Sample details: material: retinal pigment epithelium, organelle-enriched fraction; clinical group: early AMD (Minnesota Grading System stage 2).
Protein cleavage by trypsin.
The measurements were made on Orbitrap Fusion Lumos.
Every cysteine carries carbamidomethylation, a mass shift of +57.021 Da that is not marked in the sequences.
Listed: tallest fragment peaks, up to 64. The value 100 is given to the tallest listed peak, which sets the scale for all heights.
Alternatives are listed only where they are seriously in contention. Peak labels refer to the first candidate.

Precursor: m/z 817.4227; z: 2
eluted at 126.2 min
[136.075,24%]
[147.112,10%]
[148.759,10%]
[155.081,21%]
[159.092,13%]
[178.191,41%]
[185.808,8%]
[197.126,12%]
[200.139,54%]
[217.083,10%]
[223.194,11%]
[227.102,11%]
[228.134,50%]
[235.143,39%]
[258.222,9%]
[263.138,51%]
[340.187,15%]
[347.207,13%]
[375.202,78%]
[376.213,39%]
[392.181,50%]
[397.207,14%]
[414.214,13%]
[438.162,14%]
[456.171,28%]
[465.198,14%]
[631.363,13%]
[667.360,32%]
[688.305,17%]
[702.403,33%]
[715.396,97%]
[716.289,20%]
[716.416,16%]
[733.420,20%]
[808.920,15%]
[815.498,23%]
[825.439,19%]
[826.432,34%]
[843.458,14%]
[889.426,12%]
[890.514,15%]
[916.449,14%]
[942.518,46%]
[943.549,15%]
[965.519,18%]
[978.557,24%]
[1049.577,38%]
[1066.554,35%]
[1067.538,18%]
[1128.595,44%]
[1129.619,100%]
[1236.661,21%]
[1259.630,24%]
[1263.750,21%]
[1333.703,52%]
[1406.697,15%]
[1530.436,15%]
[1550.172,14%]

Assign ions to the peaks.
[(147.11, "y1"), (159.09, "imm. W"), (200.14, "a2"), (228.13, "b2"), (347.21, "a3"), (375.20, "b3"), (376.21, "y3"), (414.21, "int WVQ"), (715.40, "y6"), (808.92, "parent-NH3++"), (825.44, "y7-H2O"), (826.43, "y7-NH3"), (843.46, "y7"), (942.52, "y8"), (1128.60, "y9"), (1259.63, "y10"), (1406.70, "y11")]

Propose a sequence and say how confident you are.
{"NLFMWVQPEITQK": 0.99}

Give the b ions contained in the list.
b2 and b3.

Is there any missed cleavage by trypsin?
Count: 0.

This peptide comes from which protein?
GRAM domain-containing protein 4 (GRAMD4, Q6IC98), residues 325 to 337.